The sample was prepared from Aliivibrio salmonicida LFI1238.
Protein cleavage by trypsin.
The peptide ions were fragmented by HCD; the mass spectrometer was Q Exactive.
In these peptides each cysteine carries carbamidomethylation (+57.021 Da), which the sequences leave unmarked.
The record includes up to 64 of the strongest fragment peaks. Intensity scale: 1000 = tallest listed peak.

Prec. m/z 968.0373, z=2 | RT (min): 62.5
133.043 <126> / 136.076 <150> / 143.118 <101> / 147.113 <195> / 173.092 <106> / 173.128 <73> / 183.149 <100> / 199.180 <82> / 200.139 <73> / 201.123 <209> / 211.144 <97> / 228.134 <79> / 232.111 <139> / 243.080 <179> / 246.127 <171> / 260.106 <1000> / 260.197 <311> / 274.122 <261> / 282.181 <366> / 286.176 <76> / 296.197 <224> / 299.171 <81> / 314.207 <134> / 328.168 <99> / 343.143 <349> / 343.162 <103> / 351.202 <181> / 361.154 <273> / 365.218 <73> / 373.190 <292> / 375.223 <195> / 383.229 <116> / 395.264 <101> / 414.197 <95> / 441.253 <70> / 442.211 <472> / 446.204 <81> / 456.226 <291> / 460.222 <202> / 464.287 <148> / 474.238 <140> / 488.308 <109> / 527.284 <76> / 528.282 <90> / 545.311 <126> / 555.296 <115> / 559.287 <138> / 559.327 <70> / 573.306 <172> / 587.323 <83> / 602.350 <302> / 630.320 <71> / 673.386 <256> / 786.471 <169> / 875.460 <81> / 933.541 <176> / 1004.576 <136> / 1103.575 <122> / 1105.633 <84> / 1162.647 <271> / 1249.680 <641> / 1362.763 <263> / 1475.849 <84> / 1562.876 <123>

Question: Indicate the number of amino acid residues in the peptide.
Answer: Its length is 18 residues.

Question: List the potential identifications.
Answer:
* VCLSLISGTAFLANIDIK | very strong, 99%

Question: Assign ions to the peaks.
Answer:
imm. C(cam)	133.043
y1	147.113
internal TA	173.092
internal LS-CO	173.128
internal NI-CO	200.139
internal LS	201.123
internal NI	228.134
a2	232.111
internal CL-CO	246.127
b2	260.106
y2	260.197
internal CL	274.122
internal LSL-H2O	296.197
internal LAN	299.171
internal LSL	314.207
internal CLS-H2O	343.143
internal NID	343.162
internal CLS	361.154
b3	373.190
y3	375.223
internal ANID	414.197
b4-H2O	442.211
b4	460.222
internal CLSL	474.238
y4	488.308
a5	545.311
b5-H2O	555.296
b5	573.306
y5	602.350
y6	673.386
y7	786.471
y8	933.541
y9	1004.576
y10	1105.633
y11	1162.647
y12	1249.680
y13	1362.763
y14	1475.849
y15	1562.876